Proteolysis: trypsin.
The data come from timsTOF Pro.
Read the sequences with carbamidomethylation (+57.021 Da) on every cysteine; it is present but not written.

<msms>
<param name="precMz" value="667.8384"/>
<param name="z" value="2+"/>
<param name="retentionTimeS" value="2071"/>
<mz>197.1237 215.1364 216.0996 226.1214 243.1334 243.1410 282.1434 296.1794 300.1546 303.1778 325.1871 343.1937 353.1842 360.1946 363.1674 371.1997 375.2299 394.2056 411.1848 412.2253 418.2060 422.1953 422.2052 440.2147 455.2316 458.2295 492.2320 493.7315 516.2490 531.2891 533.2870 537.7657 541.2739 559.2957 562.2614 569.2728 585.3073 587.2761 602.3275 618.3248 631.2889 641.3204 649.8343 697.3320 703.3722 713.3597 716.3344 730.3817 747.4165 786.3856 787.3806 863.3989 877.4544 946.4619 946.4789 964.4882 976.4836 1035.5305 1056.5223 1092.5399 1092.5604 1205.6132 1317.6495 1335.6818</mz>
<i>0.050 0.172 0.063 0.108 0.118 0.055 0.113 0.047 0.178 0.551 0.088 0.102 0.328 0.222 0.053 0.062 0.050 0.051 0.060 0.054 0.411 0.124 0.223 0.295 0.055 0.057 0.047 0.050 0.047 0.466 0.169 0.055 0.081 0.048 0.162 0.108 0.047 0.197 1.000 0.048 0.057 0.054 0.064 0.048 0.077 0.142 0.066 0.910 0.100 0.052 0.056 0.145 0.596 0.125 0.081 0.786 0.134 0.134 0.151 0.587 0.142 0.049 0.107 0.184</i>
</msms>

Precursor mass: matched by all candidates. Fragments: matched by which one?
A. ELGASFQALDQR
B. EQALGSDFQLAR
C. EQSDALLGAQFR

Option: A; peptide: ELGASFQALDQR. Count of matched b and y ions: 14 for A, 1 for B and 1 for C.

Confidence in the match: firm
Matched peaks: 215.14 [a(2)]; 216.10 [GAS internal]; 243.13 [b(2)]; 282.14 [b(3)-18]; 300.15 [b(3)]; 303.18 [y(2)]; 353.18 [b(4)-18]; 363.17 [SFQ internal]; 371.20 [b(4)]; 418.21 [y(3)]; 440.21 [b(5)-18]; 458.23 [b(5)]; 531.29 [y(4)]; 537.77 [y(10)-18^2+]; 585.31 [y(5)-17]; 587.28 [b(6)-18]; 602.33 [y(5)]; 713.36 [y(6)-17]; 716.33 [b(7)-17]; 730.38 [y(6)]; 786.39 [b(8)-18]; 877.45 [y(7)]; 946.48 [y(8)-18]; 964.49 [y(8)]; 1035.53 [y(9)]; 1092.54 [y(10)]; 1205.61 [y(11)]